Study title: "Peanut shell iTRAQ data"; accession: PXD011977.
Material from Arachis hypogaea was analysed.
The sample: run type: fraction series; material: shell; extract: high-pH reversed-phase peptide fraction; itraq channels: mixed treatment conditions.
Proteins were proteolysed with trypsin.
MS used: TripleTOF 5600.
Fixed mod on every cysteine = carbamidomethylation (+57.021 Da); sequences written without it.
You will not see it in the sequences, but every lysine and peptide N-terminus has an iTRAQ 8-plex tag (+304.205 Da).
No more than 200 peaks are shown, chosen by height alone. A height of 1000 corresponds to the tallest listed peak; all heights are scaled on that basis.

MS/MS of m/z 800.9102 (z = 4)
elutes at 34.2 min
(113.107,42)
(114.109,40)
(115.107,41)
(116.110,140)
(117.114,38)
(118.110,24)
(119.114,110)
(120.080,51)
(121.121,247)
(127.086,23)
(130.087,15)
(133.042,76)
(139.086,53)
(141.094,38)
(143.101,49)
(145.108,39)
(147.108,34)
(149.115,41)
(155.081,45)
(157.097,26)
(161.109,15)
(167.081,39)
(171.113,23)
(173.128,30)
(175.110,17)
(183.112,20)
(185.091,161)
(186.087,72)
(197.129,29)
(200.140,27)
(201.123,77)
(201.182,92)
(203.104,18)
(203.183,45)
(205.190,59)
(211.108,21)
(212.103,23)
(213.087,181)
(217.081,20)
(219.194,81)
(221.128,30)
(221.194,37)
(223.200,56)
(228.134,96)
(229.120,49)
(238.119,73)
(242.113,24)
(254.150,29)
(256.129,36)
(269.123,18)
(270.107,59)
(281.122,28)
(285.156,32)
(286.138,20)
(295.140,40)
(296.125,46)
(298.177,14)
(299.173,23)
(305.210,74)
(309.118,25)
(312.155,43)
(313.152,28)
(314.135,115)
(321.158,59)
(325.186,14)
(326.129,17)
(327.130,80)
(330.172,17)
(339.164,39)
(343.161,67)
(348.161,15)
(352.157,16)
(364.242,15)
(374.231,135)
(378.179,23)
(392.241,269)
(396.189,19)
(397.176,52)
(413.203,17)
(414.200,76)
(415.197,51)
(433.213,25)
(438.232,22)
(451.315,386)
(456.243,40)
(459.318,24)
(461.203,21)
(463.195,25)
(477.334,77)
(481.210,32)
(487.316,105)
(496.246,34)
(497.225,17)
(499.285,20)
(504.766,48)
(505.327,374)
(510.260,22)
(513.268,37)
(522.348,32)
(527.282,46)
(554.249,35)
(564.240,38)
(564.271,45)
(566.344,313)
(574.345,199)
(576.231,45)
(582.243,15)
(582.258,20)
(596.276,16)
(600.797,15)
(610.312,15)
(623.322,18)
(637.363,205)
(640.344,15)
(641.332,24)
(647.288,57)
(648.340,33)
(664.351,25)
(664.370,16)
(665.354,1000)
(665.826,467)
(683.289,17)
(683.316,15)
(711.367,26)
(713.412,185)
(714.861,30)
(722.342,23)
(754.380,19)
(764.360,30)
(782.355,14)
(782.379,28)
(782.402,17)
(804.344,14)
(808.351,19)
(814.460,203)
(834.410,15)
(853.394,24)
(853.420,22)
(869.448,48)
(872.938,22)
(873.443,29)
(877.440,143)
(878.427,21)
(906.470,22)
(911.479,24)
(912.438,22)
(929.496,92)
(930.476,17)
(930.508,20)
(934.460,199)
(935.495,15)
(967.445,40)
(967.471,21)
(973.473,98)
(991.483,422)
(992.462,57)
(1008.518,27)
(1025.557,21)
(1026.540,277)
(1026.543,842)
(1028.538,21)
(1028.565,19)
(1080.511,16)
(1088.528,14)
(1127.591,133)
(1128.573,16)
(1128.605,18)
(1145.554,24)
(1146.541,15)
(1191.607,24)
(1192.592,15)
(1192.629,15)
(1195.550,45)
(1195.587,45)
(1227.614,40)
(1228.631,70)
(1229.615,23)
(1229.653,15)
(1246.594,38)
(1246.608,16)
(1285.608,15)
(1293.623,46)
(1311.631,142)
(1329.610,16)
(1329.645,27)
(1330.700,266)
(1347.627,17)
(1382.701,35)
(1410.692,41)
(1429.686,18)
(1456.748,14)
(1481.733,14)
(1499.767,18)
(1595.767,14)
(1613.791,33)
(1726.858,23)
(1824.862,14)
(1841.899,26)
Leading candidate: SLCPN(+0.98)GGPGTTVANLDLTTPDTFDK (98%)
PTMs: deamidation on N5 | Molecular formula: C124[13C]14H222N34[15N]2O48S | Calculated mass: 3199.6168 Da | Error: -1.6 ppm | Matched intensity: 59% | Cleavages seen: 19 of 24 | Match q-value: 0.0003 | From protein: peroxidase (Ahy_A04g020868, A0A445DIV1)
Assignments: 665.354: b3, 991.483: b7, 451.315: y1, 505.327: b2, 566.344: y2, 1026.540: y6, 392.241: b1, 121.121: tag reporter, 637.363: a3, 814.460: y4, 934.460: b6, 713.412: y3, 213.087: int PN(+0.98), 185.091: int PN(+0.98)-28, 877.440: b5, 116.110: tag reporter, 1127.591: y7, 314.135: int TPD, 119.114: tag reporter, 487.316: b2-18, 973.473: b7-18, 228.134: int NL, 929.496: y5, 327.130: int PN(+0.98)GG, 477.334: a2, 201.123: int TV, 414.200: int ANLD, 133.042: imm. C(cam), 305.210: cleaved tag, 238.119: int PGT-18, 186.087: int AN, 1228.631: y8, 343.161: int NLD, 270.107: int PN(+0.98)G, 229.120: int LD, 869.448: y13-17^2, 504.766: y6-18^2, 296.125: int TPD-18, 527.282: int PGTTVA, 576.231: int PDTFD, 155.081: int GP, 113.107: tag reporter, 115.107: tag reporter, 456.243: y5-18^2, 114.109: tag reporter, 117.114: tag reporter, 1246.594: b10, 256.129: int PGT, 1613.791: b14-18, 285.156: int VAN, 173.128: int TV-28, 313.152: int GPGT, 1329.645: b11-18, 200.140: int NL-28, 1008.518: y6-18, 1841.899: b16-18, 118.110: tag reporter, 1145.554: b9, 911.479: y5-18, 127.086: int GP-28, 171.113: int VA, 1726.858: b15-18, 299.173: int ANL, 212.103: int GGP, 906.470: a6, 461.203: int PDTF, 1028.538: y16^2, 183.112: int TV-18, 217.081: int DT, 1499.767: b13-18, 203.104: int TT, 269.123: int GGPG, 1429.686: b12-17, 1347.627: b11, 364.242: a1, 1088.528: b8, 1456.748: y10